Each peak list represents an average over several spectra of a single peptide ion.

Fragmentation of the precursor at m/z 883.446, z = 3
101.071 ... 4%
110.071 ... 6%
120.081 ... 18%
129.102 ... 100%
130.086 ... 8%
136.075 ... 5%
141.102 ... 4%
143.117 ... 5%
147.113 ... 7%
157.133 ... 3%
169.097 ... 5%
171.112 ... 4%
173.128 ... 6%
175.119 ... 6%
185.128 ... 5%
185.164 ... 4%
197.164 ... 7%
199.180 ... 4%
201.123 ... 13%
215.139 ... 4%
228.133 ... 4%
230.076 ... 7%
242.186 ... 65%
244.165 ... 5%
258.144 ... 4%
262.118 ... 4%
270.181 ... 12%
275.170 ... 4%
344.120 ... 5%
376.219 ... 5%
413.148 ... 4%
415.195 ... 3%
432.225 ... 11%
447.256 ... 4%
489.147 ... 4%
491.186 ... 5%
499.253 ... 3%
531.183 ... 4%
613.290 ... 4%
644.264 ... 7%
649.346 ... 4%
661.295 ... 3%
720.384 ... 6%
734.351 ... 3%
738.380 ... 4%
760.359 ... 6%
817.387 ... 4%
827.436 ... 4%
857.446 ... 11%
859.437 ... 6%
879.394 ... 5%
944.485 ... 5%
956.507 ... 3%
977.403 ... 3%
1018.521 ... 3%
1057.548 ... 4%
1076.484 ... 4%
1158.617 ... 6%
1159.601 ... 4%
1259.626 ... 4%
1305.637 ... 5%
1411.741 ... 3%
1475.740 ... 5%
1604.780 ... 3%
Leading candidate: [Carboxymethyl]-VINDNFGIIEGLM[Oxidation]TTVHATTATQK (99%)
Calculated mass: 2647.3163 Da; Share of listed intensity explained: 51%; Protein: Glyceraldehyde-3-phosphate dehydrogenase A (gapA, P0A9B2); Protein positions: 161-184; Species: Escherichia coli
Assigned peaks: imm Q = 101.07 | imm H = 110.07 | imm F = 120.08 | y1-H2O = 129.10 | a1 = 130.09 | y1 = 147.11 | y2-NH3 = 258.14 | y2 = 275.17 | internal NDN = 344.12 | y3 = 376.22 | internal NFGI = 432.23 | y4 = 447.26 | internal NDNF = 491.19 | y6 = 649.35 | y7 = 720.38 | y14++ = 738.38 | y16-CH4SO++ = 827.44 | y8 = 857.45 | y16++ = 859.44 | y18++ = 944.49 | y9 = 956.51 | y10 = 1057.55 | y11 = 1158.62 | y12 = 1305.64 | y14-CH4SO = 1411.74 | y14 = 1475.74 | y15 = 1604.78

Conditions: Derived from Escherichia coli. Fragmented by HCD.